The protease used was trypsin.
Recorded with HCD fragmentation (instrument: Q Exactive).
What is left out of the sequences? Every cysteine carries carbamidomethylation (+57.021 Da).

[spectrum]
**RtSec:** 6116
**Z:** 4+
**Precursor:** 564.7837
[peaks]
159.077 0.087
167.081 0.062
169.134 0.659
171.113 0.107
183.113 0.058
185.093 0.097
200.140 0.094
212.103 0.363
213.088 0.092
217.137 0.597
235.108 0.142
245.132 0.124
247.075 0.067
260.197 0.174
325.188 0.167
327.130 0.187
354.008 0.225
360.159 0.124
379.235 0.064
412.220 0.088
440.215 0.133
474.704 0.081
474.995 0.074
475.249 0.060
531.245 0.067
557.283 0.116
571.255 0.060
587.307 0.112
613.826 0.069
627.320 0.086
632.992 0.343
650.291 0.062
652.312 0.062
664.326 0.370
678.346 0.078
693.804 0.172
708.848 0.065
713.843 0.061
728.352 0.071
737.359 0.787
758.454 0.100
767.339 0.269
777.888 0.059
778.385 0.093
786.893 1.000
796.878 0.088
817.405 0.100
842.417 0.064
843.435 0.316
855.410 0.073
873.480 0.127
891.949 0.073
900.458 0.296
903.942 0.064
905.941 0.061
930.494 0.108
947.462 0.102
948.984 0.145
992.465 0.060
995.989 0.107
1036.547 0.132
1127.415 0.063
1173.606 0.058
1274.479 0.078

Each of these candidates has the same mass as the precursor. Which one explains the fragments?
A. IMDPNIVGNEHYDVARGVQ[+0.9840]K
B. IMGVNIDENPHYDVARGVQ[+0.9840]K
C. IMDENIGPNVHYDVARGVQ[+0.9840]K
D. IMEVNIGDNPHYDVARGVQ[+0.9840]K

A; IMDPNIVGNEHYDVARGVQ[+0.9840]K. Matches among the b and y ions: 15 for A, 6 for B, 9 for C and 7 for D.

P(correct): 0.95
Ions assigned: [(758.454, "y7"), (873.480, "y8"), (1036.547, "y9"), (1173.606, "y10"), (587.307, "y10++"), (708.848, "y12++"), (737.359, "y13++"), (786.893, "y14++"), (843.435, "y15++"), (900.458, "y16++"), (948.984, "y17++"), (632.992, "y17+++"), (474.995, "y17++++"), (245.132, "b2"), (360.159, "b3"), (571.255, "b5"), (728.352, "y13-H2O++"), (777.888, "y14-H2O++"), (778.385, "y14-NH3++"), (891.949, "y16-NH3++"), (903.942, "b16-H2O++"), (217.137, "a2"), (171.113, "int. VA"), (185.093, "int. DP-CO"), (212.103, "int. PN"), (213.088, "int. DP"), (247.075, "int. MD"), (325.188, "int. PNI"), (327.130, "int. DPN"), (440.215, "int. DPNI"), (475.249, "y17++++ iso1")]